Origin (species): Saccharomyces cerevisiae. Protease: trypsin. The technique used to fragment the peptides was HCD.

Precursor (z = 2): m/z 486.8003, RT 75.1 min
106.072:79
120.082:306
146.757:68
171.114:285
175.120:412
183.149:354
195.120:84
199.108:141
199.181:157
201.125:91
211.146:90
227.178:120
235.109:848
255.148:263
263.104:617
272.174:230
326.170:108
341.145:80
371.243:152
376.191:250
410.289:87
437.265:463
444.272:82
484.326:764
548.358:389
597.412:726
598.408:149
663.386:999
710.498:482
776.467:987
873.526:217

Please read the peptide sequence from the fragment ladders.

The precursor's neutral mass is 971.586 Da, given m/z 486.8003 and charge 2+.

Take water plus a proton (19.018) as the start and read the y series from the C-terminus:
y1 175.120: +156.102 = R
y2 272.174: +97.054 = P
y3 371.243: +99.069 = V
y4 484.326: +113.083 = L/I
y5 597.412: +113.086 = L/I
y6 710.498: +113.086 = L/I
From the last y ion to the whole peptide (MH+): 262.10 = maybe D + F, or M + M; order not shown

b ladder, read from the N-terminal end, beginning with a proton (1.007):
b2 263.104: +262.097 = maybe D + F, or M + M; order not shown
b3 376.191: +113.087 = L/I

The steps fix (262.097 Da)LLLVPR, where a mass stands for residues that they leave open. Mass does not tell L from I, so L stands for either.

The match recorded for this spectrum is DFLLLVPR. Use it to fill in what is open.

- DF: calculated 262.095, observed 262.097
Total: 971.580 Da calculated, 971.586 Da from the precursor.

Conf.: almost certain, 99%
Peak labels: 120.08 [immonium F], 175.12 [y1], 199.18 [internal-LL-CO], 227.18 [internal-LL], 235.11 [a2], 255.15 [y2-NH3], 263.10 [b2], 272.17 [y2], 371.24 [y3], 376.19 [b3], 484.33 [y4], 597.41 [y5], 710.50 [y6]